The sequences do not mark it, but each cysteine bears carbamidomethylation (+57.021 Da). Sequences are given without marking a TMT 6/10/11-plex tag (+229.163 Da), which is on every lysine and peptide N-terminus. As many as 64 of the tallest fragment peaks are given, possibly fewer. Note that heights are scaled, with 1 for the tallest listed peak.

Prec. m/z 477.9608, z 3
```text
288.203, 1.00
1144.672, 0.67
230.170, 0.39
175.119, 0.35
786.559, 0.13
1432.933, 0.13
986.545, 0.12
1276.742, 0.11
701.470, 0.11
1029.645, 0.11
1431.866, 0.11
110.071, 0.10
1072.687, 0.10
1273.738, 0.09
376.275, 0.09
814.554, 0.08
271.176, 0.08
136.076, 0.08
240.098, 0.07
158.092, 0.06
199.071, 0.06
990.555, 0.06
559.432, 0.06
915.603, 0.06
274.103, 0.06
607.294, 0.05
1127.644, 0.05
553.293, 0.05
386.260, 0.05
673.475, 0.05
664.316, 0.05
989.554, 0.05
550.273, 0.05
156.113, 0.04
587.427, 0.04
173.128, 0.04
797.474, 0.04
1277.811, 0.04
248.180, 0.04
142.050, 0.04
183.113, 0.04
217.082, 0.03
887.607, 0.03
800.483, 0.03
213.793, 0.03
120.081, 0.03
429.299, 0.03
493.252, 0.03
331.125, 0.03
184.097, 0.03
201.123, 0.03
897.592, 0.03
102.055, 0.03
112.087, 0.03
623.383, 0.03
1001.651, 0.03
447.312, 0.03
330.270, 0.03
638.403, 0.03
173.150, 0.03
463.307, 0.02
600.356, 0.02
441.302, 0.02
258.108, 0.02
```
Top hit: KNITNDIR (0.99)
Molecular formula: C56[13C]8H112N16[15N]2O18
Monoisotopic mass: 1430.8611 Da
Precursor error: -0.4 ppm
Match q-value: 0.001
Neutral mass: 1430.861 Da
Identified fragments:
```text
288.203, 1.00 <y2>
1144.672, 0.67 <b6>
230.170, 0.39 <intact tag>
175.119, 0.35 <y1>
786.559, 0.13 <a3>
1432.933, 0.13 <unknown>
986.545, 0.12 <unknown>
1276.742, 0.11 <unknown>
701.470, 0.11 <b2>
1029.645, 0.11 <b5>
1431.866, 0.11 <parent>
110.071, 0.10 <unknown>
1072.687, 0.10 <unknown>
1273.738, 0.09 <unknown>
376.275, 0.09 <unknown>
814.554, 0.08 <b3>
271.176, 0.08 <y2-NH3>
136.076, 0.08 <unknown>
240.098, 0.07 <unknown>
158.092, 0.06 <y1-NH3>
199.071, 0.06 <unknown>
990.555, 0.06 <unknown>
559.432, 0.06 <a1>
915.603, 0.06 <b4>
274.103, 0.06 <unknown>
607.294, 0.05 <unknown>
1127.644, 0.05 <b6-NH3>
553.293, 0.05 <unknown>
386.260, 0.05 <unknown>
673.475, 0.05 <a2>
664.316, 0.05 <unknown>
989.554, 0.05 <unknown>
550.273, 0.05 <unknown>
156.113, 0.04 <unknown>
587.427, 0.04 <b1>
173.128, 0.04 <unknown>
797.474, 0.04 <unknown>
1277.811, 0.04 <unknown>
248.180, 0.04 <unknown>
142.050, 0.04 <unknown>
183.113, 0.04 <unknown>
217.082, 0.03 <unknown>
887.607, 0.03 <a4>
800.483, 0.03 <unknown>
213.793, 0.03 <unknown>
120.081, 0.03 <unknown>
429.299, 0.03 <unknown>
493.252, 0.03 <unknown>
331.125, 0.03 <int. TND>
184.097, 0.03 <unknown>
201.123, 0.03 <unknown>
897.592, 0.03 <b4-H2O>
102.055, 0.03 <unknown>
112.087, 0.03 <imm R-NH3>
623.383, 0.03 <unknown>
1001.651, 0.03 <a5>
447.312, 0.03 <unknown>
330.270, 0.03 <unknown>
638.403, 0.03 <unknown>
173.150, 0.03 <unknown>
463.307, 0.02 <unknown>
600.356, 0.02 <unknown>
441.302, 0.02 <unknown>
258.108, 0.02 <unknown>
```

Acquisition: Species sampled: Homo sapiens. Sample conditions: material: esophageal biopsy; multiplexed: Barrett's esophagus, paired adjacent normal and non-Barrett's control biopsies. Digestion enzyme: trypsin. The mass spectrometer used for acquisition was Q Exactive HF-X. Multiply charged fragments may be listed at their singly charged m/z, since the data were charge-deconvoluted.